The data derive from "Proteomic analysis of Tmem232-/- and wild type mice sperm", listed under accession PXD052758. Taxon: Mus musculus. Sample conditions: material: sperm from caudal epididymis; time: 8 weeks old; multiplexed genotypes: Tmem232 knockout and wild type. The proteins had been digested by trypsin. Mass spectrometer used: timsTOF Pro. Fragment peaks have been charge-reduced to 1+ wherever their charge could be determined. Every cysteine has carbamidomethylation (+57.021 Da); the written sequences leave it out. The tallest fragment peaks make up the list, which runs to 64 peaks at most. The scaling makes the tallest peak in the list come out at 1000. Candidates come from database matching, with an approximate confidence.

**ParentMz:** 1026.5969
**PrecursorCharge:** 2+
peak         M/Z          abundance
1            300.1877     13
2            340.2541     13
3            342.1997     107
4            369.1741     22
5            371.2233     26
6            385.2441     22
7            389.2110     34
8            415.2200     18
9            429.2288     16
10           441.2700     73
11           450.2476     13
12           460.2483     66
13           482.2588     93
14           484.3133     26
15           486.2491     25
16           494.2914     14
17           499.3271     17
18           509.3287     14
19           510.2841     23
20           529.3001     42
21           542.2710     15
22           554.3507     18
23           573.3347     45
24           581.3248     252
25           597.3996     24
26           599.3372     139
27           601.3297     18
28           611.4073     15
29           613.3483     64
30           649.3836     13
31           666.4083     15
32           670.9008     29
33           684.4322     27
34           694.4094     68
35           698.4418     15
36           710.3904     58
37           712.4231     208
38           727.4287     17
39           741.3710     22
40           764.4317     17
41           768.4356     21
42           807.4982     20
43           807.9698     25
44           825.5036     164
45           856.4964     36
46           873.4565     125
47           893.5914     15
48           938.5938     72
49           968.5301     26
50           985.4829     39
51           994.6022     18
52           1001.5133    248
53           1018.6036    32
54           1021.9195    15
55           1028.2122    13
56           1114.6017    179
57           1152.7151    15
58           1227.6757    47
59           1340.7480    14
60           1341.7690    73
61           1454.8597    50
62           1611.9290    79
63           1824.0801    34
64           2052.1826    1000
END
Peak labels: 342.1997 [b3], 385.2441 [int SALL], 389.2110 [y4], 441.2700 [b4], 450.2476 [int HLAQ], 460.2483 [y5], 510.2841 [b5-H2O], 542.2710 [int IQYH], 573.3347 [y6], 581.3248 [b6-H2O], 599.3372 [b6], 670.9008 [y12++], 684.4322 [a7], 694.4094 [b7-H2O], 710.3904 [y7], 712.4231 [b7], 727.4287 [y13++], 807.4982 [b8-H2O], 825.5036 [b8], 873.4565 [y8], 938.5938 [b9], 1001.5133 [y9], 1114.6017 [y10], 1227.6757 [y11], 1340.7480 [y12], 1611.9290 [y15], 1824.0801 [y17], 2052.1826 [prec]
Ranking:
#1 DLIVSALLLIQYHLAQGGK (very high)
Modifications: none | Mass error: +0.7 ppm | Share of listed intensity explained: 77% | Bond coverage: 13 of 18 | Source protein: A-kinase anchor protein 3 (Akap3, O88987) | Position in protein: 523-541 | Precursor neutral mass: 2051.179 Da | Order not fixed by the main ion series: D1-L2, S5-A6, Q16-K19